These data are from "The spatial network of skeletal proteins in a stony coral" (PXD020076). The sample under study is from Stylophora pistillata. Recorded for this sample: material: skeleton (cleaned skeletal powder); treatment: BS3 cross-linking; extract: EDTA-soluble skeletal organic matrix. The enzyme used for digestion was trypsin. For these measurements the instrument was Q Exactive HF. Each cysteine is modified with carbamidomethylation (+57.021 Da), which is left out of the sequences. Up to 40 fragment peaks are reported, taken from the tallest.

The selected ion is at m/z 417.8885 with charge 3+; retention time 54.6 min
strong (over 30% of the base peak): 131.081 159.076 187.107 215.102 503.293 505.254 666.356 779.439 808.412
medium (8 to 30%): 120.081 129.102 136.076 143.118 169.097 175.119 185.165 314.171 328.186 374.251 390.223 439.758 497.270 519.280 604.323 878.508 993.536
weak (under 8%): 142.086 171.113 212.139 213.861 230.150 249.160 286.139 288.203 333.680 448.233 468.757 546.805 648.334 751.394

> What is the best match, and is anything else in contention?
1. DVTKGFVGCIR - 0.99

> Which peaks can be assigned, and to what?
  120.081 F immonium
  175.119 y1+
  187.107 a2+
  215.102 b2+
  288.203 y2+
  448.233 y3+
  468.757 y8++
  505.254 y4+
  519.280 y9++
  604.323 y5+
  648.334 b6+
  751.394 y6+
  808.412 y7+

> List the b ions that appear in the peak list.
b2 and b6.

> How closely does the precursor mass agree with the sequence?
Theory gives m/z 417.8887; the error is then -0.4 ppm.

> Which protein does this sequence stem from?
Contactin-associated protein-like 2 (Cntnap2, A0A2B4SVV2), residues 766 to 776.

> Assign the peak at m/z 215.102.
m/z 215.102 is assigned as b2+, that is, the first 2 residues (DV), charge 1+.